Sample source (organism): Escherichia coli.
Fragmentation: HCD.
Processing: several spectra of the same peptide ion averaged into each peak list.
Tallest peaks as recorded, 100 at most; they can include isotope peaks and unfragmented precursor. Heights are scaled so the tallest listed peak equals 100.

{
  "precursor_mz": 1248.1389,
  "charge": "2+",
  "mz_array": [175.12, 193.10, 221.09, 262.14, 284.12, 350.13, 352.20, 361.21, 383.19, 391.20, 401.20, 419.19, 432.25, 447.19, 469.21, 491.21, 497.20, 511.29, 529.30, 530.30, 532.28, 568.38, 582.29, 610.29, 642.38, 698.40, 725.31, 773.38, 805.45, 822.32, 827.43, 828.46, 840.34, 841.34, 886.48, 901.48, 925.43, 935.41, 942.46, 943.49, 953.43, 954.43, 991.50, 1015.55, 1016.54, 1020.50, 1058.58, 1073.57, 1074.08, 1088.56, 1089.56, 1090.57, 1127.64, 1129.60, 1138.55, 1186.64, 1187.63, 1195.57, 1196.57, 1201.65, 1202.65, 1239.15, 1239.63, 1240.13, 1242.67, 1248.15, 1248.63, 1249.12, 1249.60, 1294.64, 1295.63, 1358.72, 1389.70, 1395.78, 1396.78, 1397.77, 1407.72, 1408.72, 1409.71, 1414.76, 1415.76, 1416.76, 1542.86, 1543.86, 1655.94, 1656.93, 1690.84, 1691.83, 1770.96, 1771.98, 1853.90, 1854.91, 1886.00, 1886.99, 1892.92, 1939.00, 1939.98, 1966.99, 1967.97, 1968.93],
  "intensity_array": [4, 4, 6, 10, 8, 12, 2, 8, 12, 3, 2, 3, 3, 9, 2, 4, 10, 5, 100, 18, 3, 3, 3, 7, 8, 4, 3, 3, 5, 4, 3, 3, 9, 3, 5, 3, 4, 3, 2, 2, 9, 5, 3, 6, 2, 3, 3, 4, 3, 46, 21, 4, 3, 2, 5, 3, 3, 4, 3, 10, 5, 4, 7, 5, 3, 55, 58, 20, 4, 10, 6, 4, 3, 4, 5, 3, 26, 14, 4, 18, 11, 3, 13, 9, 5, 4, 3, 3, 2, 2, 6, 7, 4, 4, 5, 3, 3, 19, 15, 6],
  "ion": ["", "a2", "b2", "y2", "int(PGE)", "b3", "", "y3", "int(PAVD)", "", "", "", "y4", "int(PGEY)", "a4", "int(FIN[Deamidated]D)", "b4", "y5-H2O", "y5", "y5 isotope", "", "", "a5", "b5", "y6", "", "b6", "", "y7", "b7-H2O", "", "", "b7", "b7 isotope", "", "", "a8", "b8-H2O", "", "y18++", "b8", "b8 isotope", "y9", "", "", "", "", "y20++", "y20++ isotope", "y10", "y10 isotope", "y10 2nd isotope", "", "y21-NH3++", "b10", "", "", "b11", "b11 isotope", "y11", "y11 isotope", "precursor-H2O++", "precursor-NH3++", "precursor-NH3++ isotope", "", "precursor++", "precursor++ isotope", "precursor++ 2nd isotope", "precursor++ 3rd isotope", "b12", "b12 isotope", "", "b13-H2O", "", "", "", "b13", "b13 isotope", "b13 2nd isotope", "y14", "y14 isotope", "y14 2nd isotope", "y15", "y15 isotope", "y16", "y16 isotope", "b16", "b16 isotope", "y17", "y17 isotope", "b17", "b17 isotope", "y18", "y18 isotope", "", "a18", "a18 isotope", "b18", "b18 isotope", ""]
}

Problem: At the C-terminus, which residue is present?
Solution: The residue is lysine (K).

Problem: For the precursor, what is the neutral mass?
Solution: From (m/z − 1.00728) × 2 we get 2494.263 Da.

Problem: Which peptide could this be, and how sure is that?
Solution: GYEFIN[Deamidated]DIKGGVIPGEYIPAVDK
Chance of being right: 99%
Alternatives: -